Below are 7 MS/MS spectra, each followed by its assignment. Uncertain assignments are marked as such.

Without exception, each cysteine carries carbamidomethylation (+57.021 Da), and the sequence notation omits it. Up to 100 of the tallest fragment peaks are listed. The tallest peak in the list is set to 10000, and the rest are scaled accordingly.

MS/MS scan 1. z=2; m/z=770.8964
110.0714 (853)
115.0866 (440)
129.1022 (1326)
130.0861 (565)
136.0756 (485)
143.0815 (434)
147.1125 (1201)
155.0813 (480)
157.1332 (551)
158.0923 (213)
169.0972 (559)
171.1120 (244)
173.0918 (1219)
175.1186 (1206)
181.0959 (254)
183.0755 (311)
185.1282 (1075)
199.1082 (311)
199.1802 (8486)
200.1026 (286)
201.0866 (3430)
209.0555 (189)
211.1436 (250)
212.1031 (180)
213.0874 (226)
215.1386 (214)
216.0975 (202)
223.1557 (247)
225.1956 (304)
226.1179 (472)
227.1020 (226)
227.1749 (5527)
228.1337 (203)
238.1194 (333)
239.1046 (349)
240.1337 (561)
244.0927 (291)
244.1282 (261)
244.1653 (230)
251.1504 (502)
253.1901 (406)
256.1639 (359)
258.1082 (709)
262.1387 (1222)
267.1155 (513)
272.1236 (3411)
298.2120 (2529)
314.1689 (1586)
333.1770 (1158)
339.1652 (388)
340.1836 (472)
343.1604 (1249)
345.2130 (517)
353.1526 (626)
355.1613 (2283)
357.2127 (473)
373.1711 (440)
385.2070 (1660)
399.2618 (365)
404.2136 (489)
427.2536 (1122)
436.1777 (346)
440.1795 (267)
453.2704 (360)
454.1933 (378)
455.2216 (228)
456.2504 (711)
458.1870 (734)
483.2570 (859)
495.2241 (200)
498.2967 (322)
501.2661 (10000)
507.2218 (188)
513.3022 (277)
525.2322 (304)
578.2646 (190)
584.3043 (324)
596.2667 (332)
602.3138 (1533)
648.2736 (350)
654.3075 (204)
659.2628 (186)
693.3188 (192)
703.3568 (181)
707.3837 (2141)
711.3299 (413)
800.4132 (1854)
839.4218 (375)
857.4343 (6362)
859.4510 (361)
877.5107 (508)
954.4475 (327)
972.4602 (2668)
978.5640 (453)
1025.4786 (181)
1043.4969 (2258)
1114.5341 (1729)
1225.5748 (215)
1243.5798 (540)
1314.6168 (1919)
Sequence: unknown
Precursor neutral mass: 1539.778 Da

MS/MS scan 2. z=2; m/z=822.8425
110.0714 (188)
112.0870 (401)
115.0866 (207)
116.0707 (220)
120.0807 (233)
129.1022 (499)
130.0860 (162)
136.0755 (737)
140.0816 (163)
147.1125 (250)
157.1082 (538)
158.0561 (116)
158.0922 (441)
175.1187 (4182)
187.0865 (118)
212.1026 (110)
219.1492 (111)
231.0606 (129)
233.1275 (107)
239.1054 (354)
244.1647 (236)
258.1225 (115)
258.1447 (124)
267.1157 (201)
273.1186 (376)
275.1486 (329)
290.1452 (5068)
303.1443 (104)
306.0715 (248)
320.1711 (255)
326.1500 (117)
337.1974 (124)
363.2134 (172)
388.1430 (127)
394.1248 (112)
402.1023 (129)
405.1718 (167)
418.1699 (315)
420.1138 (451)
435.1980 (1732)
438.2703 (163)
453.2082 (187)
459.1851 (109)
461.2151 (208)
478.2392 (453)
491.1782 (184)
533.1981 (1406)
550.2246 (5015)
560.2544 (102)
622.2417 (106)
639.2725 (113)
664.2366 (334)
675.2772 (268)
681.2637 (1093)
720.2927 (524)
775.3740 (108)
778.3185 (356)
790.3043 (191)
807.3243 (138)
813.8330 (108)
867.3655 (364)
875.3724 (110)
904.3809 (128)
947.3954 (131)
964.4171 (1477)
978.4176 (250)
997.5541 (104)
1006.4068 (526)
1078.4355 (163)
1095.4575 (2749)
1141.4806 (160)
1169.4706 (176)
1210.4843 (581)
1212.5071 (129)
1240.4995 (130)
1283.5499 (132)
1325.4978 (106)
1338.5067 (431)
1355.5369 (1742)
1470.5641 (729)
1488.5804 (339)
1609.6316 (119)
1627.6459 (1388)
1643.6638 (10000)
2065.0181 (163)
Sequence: RYDDMPPMYADDR [0.99]
Mods: none | Species: Spodoptera frugiperda | Precursor neutral mass: 1643.670 Da
Annotated peaks:
- immonium R-NH3, 112.0870
- immonium Y, 136.0755
- y1-H2O+, 157.1082
- y1-NH3+, 158.0922
- y1+, 175.1187
- int. DD, 231.0606
- y2-NH3+, 273.1186
- y2+, 290.1452
- b2-NH3+, 303.1443
- b2+, 320.1711
- int. MPP, 326.1500
- y3-NH3+, 388.1430
- int. YDD, 394.1248
- y3+, 405.1718
- b3-NH3+, 418.1699
- b3+, 435.1980
- y4-NH3+, 459.1851
- b4-NH3+, 533.1981
- b4+, 550.2246
- int. PPMYA, 560.2544
- y5-NH3+, 622.2417
- y5+, 639.2725
- b5-NH3+, 664.2366
- int. PPMYAD, 675.2772
- b5+, 681.2637
- b6+, 778.3185
- precursor-H2O++, 813.8330
- y7+, 867.3655
- b7+, 875.3724
- y8-NH3+, 947.3954
- y8+, 964.4171
- a8+, 978.4176
- b8+, 1006.4068
- y9-NH3+, 1078.4355
- y9+, 1095.4575
- a9+, 1141.4806
- b9+, 1169.4706
- y10+, 1210.4843
- a10+, 1212.5071
- b10+, 1240.4995
- b11-NH3+, 1338.5067
- b11+, 1355.5369
- b12+, 1470.5641
- y12+, 1488.5804

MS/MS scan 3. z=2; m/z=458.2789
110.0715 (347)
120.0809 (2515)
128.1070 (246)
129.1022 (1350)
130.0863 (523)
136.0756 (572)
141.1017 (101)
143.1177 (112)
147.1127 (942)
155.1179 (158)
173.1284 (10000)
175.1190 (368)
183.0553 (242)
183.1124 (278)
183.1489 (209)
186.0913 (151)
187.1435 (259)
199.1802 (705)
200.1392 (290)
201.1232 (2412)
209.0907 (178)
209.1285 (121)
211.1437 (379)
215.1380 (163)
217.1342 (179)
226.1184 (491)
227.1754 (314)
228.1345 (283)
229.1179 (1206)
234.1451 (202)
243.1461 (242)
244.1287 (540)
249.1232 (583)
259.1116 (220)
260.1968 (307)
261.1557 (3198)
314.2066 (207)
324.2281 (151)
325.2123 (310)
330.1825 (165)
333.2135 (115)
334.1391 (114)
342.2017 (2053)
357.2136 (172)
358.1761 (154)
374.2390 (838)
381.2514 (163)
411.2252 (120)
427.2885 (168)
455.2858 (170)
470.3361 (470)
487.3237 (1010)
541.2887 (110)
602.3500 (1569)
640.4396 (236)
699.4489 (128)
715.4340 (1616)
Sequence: SLIDLINK [0.98]
Mods: none | Precursor neutral mass: 914.543 Da
Annotated peaks:
- y1-H2O+, 129.1022
- y1-NH3+, 130.0863
- y1+, 147.1127
- a2+, 173.1284
- b2-H2O+, 183.1124
- int. LI-CO, 199.1802
- int. IN-CO, 200.1392
- b2+, 201.1232
- int. LI, 227.1754
- int. IN, 228.1345
- int. ID, 229.1179
- y2-H2O+, 243.1461
- y2-NH3+, 244.1287
- y2+, 261.1557
- b3+, 314.2066
- int. LID, 342.2017
- y3-NH3+, 357.2136
- y3+, 374.2390
- b4-H2O+, 411.2252
- int. LIDL, 455.2858
- y4+, 487.3237
- y5+, 602.3500
- y6+, 715.4340

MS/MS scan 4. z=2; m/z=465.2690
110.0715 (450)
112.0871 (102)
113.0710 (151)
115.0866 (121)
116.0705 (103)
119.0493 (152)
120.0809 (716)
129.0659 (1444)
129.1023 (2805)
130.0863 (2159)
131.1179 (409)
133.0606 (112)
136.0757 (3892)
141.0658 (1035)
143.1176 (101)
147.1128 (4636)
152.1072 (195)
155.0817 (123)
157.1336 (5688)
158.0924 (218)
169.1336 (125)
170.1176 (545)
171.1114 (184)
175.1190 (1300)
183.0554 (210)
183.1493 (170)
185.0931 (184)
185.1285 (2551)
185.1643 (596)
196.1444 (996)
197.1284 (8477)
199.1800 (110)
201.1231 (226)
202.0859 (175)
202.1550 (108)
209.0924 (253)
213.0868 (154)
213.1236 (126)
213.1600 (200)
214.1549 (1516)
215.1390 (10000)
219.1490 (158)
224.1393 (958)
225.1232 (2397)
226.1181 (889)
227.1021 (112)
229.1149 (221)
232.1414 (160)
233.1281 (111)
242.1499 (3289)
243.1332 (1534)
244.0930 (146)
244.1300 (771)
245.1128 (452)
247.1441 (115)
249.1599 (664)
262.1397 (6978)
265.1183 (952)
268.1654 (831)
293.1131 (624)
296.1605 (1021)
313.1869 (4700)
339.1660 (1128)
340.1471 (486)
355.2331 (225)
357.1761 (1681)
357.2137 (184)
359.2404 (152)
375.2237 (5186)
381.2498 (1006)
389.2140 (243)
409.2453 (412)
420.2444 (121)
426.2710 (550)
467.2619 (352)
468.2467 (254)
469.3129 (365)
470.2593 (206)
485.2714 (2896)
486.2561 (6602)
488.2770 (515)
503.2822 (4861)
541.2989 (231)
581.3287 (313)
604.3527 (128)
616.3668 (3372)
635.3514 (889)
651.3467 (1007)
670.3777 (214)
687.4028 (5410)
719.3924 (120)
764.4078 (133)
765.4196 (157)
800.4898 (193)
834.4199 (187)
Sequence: ELAIQIDK [0.90]; ELALQIDK [0.10]
These differ only by I and L, which have the same mass.
Mods: none | Precursor neutral mass: 928.523 Da
Annotated peaks, taking the likeliest candidate:
- y1-H2O+, 129.1023
- y1-NH3+, 130.0863
- y1+, 147.1128
- int. LA-CO, 157.1336
- int. LA, 185.1285
- int. IQ-CO, 214.1549
- a2+, 215.1390
- b2-H2O+, 225.1232
- int. IQ, 242.1499
- b2+, 243.1332
- y2-H2O+, 244.1300
- y2-NH3+, 245.1128
- y2+, 262.1397
- b3-H2O+, 296.1605
- int. AIQ, 313.1869
- int. IQI, 355.2331
- int. QID, 357.1761
- y3-H2O+, 357.2137
- y3+, 375.2237
- b4-H2O+, 409.2453
- int. LAIQ, 426.2710
- int. IQID, 470.2593
- y4-H2O+, 485.2714
- y4-NH3+, 486.2561
- y4+, 503.2822
- y5+, 616.3668
- y6-NH3+, 670.3777
- y6+, 687.4028
- b7-H2O+, 765.4196
- y7+, 800.4898

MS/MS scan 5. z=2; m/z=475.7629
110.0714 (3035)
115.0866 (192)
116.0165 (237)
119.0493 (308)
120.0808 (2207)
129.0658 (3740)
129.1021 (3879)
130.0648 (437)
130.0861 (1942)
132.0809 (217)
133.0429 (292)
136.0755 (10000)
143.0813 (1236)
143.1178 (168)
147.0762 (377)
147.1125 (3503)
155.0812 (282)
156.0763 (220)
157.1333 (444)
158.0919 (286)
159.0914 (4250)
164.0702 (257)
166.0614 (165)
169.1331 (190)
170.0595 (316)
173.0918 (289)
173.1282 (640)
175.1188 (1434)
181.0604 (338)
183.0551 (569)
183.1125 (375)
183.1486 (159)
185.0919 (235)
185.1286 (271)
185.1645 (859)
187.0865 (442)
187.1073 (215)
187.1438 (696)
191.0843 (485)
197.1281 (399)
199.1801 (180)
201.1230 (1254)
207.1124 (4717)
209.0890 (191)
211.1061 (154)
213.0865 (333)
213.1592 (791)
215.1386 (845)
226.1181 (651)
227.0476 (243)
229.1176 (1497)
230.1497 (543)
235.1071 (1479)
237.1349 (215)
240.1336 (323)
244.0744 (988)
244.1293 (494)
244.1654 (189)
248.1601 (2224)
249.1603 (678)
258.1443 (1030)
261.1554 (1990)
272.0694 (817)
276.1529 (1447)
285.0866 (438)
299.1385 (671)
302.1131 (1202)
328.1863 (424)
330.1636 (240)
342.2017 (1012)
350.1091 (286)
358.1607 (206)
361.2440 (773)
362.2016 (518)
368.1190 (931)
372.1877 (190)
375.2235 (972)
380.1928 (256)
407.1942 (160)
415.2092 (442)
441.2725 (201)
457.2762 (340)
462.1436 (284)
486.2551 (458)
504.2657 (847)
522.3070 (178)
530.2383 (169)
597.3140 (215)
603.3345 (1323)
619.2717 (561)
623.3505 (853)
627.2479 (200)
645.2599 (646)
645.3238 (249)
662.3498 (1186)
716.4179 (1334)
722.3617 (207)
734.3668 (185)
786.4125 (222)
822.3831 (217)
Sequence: AYLVEVEK [0.95]
Mods: none | Precursor neutral mass: 949.511 Da
Annotated peaks:
- y1-H2O+, 129.1021
- y1-NH3+, 130.0861
- immonium Y, 136.0755
- y1+, 147.1125
- a2+, 207.1124
- b2+, 235.1071
- y2-H2O+, 258.1443
- y2+, 276.1529
- int. VEV, 328.1863
- int. LVE, 342.2017
- int. EVE, 358.1607
- y3+, 375.2235
- int. LVEV, 441.2725
- y4-H2O+, 486.2551
- y4+, 504.2657
- y5+, 603.3345
- y6+, 716.4179

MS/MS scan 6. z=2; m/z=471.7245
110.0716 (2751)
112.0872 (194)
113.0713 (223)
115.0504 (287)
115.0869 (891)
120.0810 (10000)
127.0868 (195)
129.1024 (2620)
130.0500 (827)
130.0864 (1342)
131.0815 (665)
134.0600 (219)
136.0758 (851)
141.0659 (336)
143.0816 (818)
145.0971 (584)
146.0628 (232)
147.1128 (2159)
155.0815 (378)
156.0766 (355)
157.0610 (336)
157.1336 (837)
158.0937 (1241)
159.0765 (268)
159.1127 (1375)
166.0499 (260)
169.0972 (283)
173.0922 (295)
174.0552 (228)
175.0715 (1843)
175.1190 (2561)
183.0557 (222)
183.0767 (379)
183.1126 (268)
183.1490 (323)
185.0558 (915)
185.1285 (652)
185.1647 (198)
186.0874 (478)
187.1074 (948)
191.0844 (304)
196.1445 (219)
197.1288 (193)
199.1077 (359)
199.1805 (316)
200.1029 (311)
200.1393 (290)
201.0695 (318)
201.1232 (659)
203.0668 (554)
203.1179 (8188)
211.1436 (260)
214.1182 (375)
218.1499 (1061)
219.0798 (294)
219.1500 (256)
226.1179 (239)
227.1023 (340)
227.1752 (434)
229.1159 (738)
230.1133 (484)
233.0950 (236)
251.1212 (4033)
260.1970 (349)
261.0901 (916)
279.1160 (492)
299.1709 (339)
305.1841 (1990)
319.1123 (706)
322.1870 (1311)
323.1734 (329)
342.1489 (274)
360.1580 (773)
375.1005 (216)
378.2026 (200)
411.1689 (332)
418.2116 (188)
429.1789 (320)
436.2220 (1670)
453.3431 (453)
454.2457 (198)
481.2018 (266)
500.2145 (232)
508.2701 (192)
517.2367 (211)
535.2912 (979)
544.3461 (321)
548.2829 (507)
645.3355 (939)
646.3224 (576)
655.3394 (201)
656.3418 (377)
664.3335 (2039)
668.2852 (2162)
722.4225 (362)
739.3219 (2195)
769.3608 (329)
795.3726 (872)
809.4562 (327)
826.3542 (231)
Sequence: FMEVMSAK [0.99]
Mods: none | Precursor neutral mass: 941.434 Da
Annotated peaks:
- immonium F, 120.0810
- y1-H2O+, 129.1024
- y1-NH3+, 130.0864
- y1+, 147.1128
- y2-H2O+, 200.1393
- y2-NH3+, 201.1232
- y2+, 218.1499
- a2+, 251.1212
- b2+, 279.1160
- y3+, 305.1841
- int. MEV-H2O, 342.1489
- int. MEV, 360.1580
- y4-H2O+, 418.2116
- y4+, 436.2220
- y5+, 535.2912
- y6-H2O+, 646.3224
- y6+, 664.3335
- y7+, 795.3726

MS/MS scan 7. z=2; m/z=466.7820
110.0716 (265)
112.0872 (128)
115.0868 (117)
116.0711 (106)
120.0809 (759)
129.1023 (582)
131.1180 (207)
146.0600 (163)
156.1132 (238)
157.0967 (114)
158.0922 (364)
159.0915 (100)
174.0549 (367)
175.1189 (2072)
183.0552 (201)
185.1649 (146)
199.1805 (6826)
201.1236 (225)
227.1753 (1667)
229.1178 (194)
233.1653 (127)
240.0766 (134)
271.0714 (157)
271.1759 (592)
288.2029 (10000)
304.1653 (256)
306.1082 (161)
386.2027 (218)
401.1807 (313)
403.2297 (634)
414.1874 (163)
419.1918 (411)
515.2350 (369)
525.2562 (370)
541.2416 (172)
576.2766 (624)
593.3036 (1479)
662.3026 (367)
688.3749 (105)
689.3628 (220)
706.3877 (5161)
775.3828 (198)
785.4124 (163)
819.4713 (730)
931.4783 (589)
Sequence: no reliable match
Precursor neutral mass: 931.549 Da

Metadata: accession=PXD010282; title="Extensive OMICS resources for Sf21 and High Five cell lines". Species listed for the study: Spodoptera frugiperda and Trichoplusia ni. Protein cleavage by trypsin. Charge deconvolution was applied to those fragments whose charge was readable.